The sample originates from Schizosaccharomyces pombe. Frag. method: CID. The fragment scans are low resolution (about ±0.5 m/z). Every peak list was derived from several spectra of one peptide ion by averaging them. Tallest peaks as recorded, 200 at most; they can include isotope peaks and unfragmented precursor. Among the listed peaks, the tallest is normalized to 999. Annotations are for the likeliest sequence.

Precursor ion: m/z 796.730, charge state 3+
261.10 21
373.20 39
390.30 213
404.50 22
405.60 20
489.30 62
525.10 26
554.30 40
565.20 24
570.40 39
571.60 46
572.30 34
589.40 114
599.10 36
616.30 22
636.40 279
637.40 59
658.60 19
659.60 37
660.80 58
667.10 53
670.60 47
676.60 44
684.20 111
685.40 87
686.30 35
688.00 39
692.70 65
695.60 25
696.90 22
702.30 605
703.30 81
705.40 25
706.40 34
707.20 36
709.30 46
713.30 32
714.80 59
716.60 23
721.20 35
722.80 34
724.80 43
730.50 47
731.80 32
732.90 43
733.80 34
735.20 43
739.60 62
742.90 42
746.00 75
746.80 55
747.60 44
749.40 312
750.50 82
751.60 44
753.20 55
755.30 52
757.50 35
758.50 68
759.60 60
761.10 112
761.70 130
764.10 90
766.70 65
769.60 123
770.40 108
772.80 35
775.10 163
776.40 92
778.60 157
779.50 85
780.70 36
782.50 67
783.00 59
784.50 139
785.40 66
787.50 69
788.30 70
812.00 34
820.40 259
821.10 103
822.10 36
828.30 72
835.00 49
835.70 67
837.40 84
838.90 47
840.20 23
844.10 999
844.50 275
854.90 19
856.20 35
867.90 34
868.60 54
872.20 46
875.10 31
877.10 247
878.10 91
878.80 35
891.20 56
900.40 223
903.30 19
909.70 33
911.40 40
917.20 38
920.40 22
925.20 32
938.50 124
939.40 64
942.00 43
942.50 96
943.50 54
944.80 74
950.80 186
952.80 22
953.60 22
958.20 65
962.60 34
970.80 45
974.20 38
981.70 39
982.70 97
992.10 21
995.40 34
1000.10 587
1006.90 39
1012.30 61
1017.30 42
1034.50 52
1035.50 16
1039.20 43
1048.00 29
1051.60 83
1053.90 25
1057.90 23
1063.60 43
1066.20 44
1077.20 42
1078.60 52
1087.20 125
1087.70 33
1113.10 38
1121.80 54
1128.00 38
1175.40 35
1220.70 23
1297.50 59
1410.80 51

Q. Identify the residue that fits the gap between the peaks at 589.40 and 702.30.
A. A residue mass of 113.08, that of leucine or isoleucine (L/I), matches the observed gap of 112.90.

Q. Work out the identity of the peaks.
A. [(390.30, "y3"), (489.30, "y4"), (636.40, "y5"), (749.40, "y6"), (962.60, "y8"), (844.10, "y14^2"), (900.40, "y15^2"), (1087.20, "y18^2"), (589.40, "b5"), (702.30, "b6"), (820.40, "b14^2"), (877.10, "b15^2"), (950.80, "b16^2"), (1000.10, "b17^2"), (782.50, "b7-NH3"), (637.40, "y5 13C"), (703.30, "b6 13C"), (750.50, "y6 13C")]

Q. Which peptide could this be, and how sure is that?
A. TNPYLIPSYFDDNVIFVNEK (almost certain, 99%)

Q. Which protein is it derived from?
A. Cytochrome c oxidase subunit 1 (cox1, P07657), residues 490 to 509.

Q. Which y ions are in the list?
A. y3, y4, y5, y6, y8, y14, y15 and y18.

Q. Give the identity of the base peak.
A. The ion at m/z 844.10 is y14^2, corresponding to the last 14 residues (PSYFDDNVIFVNEK), charge 2+.